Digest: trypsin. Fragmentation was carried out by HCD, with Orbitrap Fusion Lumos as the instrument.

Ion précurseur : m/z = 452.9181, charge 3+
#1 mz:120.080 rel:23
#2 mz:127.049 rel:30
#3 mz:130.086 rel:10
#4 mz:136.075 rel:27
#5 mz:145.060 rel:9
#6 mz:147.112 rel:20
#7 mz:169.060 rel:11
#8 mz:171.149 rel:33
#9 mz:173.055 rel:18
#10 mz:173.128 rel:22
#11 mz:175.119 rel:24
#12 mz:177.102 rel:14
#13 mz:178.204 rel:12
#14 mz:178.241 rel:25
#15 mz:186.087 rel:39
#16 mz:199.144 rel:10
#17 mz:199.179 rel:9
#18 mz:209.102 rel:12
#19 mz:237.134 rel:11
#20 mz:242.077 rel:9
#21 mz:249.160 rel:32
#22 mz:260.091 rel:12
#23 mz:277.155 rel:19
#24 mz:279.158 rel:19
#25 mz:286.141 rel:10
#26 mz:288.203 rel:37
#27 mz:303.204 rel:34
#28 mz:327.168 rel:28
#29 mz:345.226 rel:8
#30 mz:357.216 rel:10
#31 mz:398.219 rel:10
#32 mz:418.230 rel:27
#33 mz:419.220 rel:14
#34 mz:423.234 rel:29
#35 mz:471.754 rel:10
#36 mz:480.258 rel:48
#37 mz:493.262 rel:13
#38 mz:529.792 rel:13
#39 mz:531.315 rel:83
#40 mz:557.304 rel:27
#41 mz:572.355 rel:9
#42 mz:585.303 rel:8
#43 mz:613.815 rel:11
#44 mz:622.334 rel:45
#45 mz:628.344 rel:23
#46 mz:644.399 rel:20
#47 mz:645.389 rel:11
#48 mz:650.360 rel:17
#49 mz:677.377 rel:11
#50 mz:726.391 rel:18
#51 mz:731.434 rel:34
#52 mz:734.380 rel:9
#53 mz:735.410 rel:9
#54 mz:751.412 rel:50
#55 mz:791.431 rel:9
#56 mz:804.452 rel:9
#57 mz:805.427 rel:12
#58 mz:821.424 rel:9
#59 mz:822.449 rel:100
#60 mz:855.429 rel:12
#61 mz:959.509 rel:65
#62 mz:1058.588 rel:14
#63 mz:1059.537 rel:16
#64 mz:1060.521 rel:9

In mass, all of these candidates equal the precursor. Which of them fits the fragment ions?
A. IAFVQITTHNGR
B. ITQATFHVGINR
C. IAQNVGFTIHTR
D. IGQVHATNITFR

It is D, IGQVHATNITFR. Matched b and y ion counts: 2 for A, 2 for B, 2 for C and 11 for D.

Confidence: 99%
Assignments:
120.08  imm F
175.12  y1
423.23  y3
480.26  y8(2+)
529.79  y9(2+)
585.30  y10-NH3(2+)
613.82  y11-NH3(2+)
622.33  y11(2+)
650.36  y5
734.38  y6-NH3
751.41  y6
805.43  y7-NH3
821.42  b8
822.45  y7
959.51  y8
1058.59  y9
Likely co-fragmented peptide: GDSLIDGVK [z=2] - y1 147.11, b2 173.06, b3 260.09, y3 303.20, y4 418.23, y5 531.32, y6 644.40, y7 731.43